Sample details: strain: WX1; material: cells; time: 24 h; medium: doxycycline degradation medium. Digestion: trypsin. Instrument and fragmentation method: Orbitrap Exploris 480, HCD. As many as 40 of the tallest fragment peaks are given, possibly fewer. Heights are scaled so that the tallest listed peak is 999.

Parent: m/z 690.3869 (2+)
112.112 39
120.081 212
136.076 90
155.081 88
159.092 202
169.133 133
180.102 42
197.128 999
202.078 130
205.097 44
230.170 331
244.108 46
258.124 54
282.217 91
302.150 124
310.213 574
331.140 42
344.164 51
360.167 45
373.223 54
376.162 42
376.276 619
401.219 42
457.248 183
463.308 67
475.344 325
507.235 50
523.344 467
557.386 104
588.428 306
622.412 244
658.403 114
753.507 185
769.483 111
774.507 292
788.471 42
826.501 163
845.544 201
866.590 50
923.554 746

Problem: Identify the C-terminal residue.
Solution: K (lysine).

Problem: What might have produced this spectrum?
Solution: FGSGWAWLVK[+229.1629], 0.99

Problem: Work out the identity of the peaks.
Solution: y1 376.28, y2 475.34, y3 588.43, y4 774.51, y5 845.54, b2 205.10, b4-H2O 331.14, imm. F 120.08, imm. W 159.09, tag ion 230.17

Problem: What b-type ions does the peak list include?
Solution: b2.

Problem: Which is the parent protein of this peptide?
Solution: Superoxide dismutase (EG352_16300, A0A1Z3W6V1, Chryseobacterium indologenes), residues 120 to 129; number of other genes with the same peptide: 4.